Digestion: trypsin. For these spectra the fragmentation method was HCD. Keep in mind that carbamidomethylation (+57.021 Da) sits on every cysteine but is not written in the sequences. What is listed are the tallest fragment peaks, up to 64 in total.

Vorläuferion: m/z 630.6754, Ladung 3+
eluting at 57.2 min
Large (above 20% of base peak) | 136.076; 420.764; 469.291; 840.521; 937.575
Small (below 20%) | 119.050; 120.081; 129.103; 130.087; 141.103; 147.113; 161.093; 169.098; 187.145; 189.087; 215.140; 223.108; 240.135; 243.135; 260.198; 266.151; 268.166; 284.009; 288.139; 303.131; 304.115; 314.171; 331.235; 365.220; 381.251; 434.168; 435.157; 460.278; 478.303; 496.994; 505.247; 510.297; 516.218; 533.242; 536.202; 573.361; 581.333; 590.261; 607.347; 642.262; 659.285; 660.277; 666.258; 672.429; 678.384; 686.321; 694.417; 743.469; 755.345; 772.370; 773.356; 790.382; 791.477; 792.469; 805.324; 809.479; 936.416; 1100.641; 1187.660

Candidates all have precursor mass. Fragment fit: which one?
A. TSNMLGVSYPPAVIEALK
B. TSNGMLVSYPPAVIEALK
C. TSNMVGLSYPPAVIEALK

It's C: TSNMVGLSYPPAVIEALK. How many b and y ions does each candidate match? 17 for A, 16 for B and 19 for C.

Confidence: 99%
Identified fragments: 129.10 is y1-18, 130.09 is y1-17, 136.08 is immonium Y, 141.10 is PA-28 internal, 147.11 is y1, 161.09 is a2, 169.10 is PA internal, 189.09 is b2, 215.14 is IE-28 internal, 243.14 is IE internal, 260.20 is y2, 266.15 is PPA internal, 268.17 is PAV internal, 288.14 is MVG internal, 303.13 is b3, 314.17 is IEA internal, 331.24 is y3, 365.22 is PPAV internal, 381.25 is PAVI internal, 420.76 is y8^2, 434.17 is b4, 460.28 is y4, 469.29 is y9^2, 478.30 is PPAVI internal, 505.25 is a5, 510.30 is PAVIE internal, 516.22 is b5-17, 533.24 is b5, 573.36 is y5, 581.33 is PAVIEA internal, 590.26 is b6, 607.35 is PPAVIE internal, 672.43 is y6, 686.32 is b7-17, 743.47 is y7, 772.37 is b8-18, 773.36 is b8-17, 790.38 is b8, 840.52 is y8, 936.42 is b9-17, 937.58 is y9, 1100.64 is y10, 1187.66 is y11